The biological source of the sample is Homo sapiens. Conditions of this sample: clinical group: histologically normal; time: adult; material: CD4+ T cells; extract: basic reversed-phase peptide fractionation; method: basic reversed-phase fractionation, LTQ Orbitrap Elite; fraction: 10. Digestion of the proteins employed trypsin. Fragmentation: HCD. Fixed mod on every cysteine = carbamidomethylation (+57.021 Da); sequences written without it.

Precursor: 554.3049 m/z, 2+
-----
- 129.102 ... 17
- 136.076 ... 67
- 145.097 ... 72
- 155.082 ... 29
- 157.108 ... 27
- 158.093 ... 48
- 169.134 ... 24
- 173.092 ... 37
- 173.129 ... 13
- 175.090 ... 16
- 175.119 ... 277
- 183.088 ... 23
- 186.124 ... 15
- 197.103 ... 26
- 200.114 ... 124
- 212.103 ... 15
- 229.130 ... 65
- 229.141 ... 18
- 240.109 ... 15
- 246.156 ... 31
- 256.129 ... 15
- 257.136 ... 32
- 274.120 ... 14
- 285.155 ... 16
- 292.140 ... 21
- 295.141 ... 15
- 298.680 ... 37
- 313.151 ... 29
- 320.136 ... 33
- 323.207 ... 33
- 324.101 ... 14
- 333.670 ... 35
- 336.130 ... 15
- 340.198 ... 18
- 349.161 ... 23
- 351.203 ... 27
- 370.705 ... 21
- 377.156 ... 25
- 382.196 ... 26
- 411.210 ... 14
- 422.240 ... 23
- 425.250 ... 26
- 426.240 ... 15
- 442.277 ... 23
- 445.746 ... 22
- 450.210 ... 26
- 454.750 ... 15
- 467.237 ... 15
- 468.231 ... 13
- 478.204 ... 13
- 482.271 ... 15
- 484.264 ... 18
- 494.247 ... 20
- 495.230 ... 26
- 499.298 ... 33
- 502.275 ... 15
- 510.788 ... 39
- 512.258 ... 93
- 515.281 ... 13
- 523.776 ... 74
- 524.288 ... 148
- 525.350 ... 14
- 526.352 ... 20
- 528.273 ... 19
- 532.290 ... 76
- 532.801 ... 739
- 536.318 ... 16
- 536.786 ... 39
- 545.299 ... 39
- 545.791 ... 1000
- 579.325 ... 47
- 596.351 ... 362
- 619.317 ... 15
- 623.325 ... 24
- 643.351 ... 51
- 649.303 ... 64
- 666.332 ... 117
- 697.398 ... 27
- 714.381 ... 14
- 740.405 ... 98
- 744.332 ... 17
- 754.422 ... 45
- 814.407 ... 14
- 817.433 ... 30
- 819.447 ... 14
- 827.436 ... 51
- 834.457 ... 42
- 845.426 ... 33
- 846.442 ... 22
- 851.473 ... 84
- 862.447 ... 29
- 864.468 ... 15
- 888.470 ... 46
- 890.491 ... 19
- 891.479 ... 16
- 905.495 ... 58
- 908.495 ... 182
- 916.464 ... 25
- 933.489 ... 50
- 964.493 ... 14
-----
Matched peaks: y1 +R 175.119, y2 +A 246.156, y4 +PV 442.277, y5 +G 499.298, y6 +P 596.351, y6++ 298.680, y7 +T 697.398, y8 +G 754.422, y9 +P 851.473, y9++ 426.240, y10 +G 908.495, y10++ 454.750, b1 +[Carbamyl]-R 200.114, b2 +G 257.136, b4 +PG 411.210, b5 +T 512.258, b7 +PG 666.332, b7++ 333.670, b8++ +P 382.196, b9 +V 862.447, b10 +A 933.489, y1-H2O 157.108, y1-NH3 158.093, y2-NH3 229.130, y4-NH3 425.250, y5-NH3 482.271, y6-NH3 579.325, y7-H2O++ 340.198, y10-H2O 890.491, y10-H2O++ 445.746, b2-NH3 240.109, b5-H2O 494.247, b5-NH3 495.230, b7-NH3 649.303, b9-NH3 845.426, b10-NH3 916.464, a2 229.141, a5 484.264, a9 834.457, a10 905.495, p-H2O++ 545.299, p-NH3++ 545.791, int. GP 155.082, int. GPG 212.103, int. PGT 256.129, int. GPGT 313.151, int. PGPV 351.203, int. PGPVA 422.240
Putative IDs:
- [Carbamyl]-RGPGTPGPVAR (0.99)
Modified residues: carbamylation on the N-terminus | Theoretical neutral mass: 1106.5945 Da | Precursor mass error: +0.7 ppm | Matched intensity: 60% | Protein match: ADP-ribosylation factor-like protein 6-interacting protein 6 (ARL6IP6, Q8N6S5) | Order not fixed by the main ion series: none